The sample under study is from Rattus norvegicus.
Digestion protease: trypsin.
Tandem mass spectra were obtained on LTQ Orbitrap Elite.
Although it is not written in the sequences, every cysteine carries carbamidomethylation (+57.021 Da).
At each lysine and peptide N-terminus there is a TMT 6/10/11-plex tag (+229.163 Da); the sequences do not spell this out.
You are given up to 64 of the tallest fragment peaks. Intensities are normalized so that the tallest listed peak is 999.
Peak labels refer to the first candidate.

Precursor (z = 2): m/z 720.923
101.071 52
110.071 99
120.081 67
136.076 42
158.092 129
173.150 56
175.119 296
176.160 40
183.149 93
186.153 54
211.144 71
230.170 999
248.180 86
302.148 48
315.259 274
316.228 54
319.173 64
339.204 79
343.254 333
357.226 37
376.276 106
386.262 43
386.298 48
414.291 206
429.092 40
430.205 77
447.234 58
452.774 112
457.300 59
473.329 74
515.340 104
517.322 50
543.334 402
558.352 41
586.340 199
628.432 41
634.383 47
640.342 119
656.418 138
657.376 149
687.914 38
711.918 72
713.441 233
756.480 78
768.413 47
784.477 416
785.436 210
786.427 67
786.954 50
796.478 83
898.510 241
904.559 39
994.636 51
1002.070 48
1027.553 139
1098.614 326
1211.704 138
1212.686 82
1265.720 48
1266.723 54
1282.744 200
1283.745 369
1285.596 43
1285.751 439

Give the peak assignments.
- imm. Q, 101.07
- y1-NH3+, 158.09
- y1+, 175.12
- int PI-CO, 183.15
- int PI, 211.14
- intact tag, 230.17
- y3-NH3+, 302.15
- a1+, 315.26
- y3+, 319.17
- int PIQ, 339.20
- b1+, 343.25
- a2+, 386.30
- b2+, 414.29
- y4-NH3+, 430.21
- y4+, 447.23
- a3+, 515.34
- b3+, 543.33
- y6-NH3+, 640.34
- b4+, 656.42
- parent-H2O++, 711.92
- b5+, 713.44
- a6+, 756.48
- b6+, 784.48
- y9+, 898.51
- y10+, 1027.55
- b11+, 1266.72

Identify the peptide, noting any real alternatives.
LAEIGAPIQGSR
Probability: 0.99
Alternatives: none in contention

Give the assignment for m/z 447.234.
m/z 447.234 is y4+: the last 4 residues (QGSR), charge 1+.

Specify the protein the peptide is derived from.
Splicing factor 3b, subunit 2 (Predicted), isoform CRA_a (Sf3b2, A6HZ38), residues 36 to 47.